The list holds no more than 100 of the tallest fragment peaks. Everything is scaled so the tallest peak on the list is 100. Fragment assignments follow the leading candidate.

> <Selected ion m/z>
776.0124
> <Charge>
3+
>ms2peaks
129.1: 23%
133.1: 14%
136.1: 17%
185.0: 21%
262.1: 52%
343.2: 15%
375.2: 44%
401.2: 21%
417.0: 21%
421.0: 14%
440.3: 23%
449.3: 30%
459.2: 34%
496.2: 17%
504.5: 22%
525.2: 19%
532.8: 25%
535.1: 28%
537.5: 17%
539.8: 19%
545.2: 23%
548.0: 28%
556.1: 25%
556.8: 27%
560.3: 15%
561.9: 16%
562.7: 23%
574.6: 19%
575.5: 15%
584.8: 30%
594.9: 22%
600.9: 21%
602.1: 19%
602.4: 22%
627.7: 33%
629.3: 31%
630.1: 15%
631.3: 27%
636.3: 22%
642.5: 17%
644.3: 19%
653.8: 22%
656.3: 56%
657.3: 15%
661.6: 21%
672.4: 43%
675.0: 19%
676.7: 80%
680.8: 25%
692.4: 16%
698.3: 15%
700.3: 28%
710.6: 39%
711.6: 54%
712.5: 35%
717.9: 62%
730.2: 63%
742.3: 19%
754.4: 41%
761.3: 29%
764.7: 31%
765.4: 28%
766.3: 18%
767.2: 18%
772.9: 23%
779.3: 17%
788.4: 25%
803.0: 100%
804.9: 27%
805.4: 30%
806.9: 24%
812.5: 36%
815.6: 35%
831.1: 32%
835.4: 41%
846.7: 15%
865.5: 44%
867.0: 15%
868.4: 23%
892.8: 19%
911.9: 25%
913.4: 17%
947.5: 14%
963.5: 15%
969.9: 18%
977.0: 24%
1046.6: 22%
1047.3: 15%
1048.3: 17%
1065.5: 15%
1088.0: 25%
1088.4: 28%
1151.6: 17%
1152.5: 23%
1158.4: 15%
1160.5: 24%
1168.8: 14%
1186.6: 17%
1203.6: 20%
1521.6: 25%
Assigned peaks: 449.3 [y4]; 653.8 [y11++]; 717.9 [y13++]; 1521.6 [y14]; 761.3 [y14++]; 804.9 [y15++]; 911.9 [y17++]; 262.1 [b2]; 375.2 [b3]; 805.4 [b7]; 765.4 [b14++]; 129.1 [y1-H2O]; 1152.5 [y10-NH3]; 700.3 [b6-H2O]; 788.4 [b7-NH3]
Candidate sequences:
  M[Oxidation]NLETISSGAHQEDFNSSSQK | 99%
Calculated monoisotopic mass: 2325.0179 Da
Mass error: -1.1 ppm
Intensity explained: 18%
Cleavages seen: 9 of 20
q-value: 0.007
Neutral mass: 2325.015 Da

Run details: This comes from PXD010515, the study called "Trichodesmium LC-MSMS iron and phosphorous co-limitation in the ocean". Taxonomy: Trichodesmium erythraeum IMS101. Sample details: strain: IMS101. Digestion: trypsin. For these measurements the instrument was Orbitrap Fusion. Fragment m/z values are accurate only to about 0.5.